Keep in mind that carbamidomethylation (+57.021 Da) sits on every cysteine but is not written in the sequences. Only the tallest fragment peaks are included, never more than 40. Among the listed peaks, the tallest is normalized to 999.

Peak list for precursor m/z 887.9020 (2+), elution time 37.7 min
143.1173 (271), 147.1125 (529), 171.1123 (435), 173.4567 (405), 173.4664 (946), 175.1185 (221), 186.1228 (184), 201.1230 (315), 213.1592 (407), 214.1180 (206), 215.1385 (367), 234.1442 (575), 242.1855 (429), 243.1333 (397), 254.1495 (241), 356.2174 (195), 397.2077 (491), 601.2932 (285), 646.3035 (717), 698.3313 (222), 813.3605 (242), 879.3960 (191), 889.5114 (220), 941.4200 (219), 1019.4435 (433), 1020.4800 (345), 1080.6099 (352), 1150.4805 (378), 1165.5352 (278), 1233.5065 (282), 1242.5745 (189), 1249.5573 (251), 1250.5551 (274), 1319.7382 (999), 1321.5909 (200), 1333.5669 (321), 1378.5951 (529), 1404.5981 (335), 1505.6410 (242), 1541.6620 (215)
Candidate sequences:
1. IRDTDMASEMVEYSK (prob. 99%)
Calculated mass: 1773.7913 Da; Bonds covered: 7 of 14; Precursor neutral mass: 1773.789 Da
Peak annotations: 147.1125: y1, 234.1442: y2, 397.2077: y3, 601.2932: b5, 879.3960: prec-NH3²⁺, 1019.4435: b9, 1150.4805: b10, 1249.5573: b11, 1250.5551: b11 isotope, 1378.5951: b12, 1541.6620: b13

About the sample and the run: Enzyme: trypsin. Spectra were acquired by HCD fragmentation; the instrument was Orbitrap Fusion.